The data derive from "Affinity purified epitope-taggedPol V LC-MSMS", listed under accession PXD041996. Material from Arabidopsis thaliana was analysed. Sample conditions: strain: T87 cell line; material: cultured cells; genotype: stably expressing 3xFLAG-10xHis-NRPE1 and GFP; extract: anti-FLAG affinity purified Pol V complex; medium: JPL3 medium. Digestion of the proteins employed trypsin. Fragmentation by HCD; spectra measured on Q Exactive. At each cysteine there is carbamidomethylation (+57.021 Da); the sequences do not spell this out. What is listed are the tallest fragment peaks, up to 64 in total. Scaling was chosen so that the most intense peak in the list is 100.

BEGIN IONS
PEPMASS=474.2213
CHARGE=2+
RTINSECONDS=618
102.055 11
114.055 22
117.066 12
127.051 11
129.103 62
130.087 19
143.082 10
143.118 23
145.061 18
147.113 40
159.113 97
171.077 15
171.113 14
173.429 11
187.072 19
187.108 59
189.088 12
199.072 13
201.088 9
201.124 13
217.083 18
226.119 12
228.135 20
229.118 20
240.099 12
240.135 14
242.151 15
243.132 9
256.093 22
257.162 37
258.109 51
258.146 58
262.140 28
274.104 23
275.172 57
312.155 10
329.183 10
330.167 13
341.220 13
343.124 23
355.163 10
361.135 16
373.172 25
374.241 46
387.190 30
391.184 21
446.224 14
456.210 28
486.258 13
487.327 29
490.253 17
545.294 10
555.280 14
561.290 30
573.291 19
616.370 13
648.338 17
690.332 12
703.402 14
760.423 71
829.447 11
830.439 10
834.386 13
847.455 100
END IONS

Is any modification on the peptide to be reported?
Yes, namely acetylation on the N-terminus.

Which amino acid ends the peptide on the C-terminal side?
Lysine, K.

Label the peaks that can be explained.
129.103 y1-H2O, 258.109 b3, 147.113 y1, 561.290 y5, 387.190 int SEAV, 262.140 y2, 373.172 y3-H2O, 274.104 int GSE, 256.093 int GSE-H2O, 114.055 b1, 391.184 y3, 130.087 y1-NH3, 490.253 y4, 171.077 b2, 834.386 y8, 690.332 y6, 240.099 b3-H2O, 102.055 Imm-E, 143.082 a2

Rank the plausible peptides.
(+42.01)-AGSEAVEDK
Reliability: confident, 99%
Not ruled out: none

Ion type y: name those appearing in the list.
y1, y2, y3, y4, y5, y6 and y8.

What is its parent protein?
SNF1-related protein kinase regulatory subunit gamma-1-like (CBSCBS2, Q9CAR3), residues 2 to 10 (not unique: other genes encoding it, 1).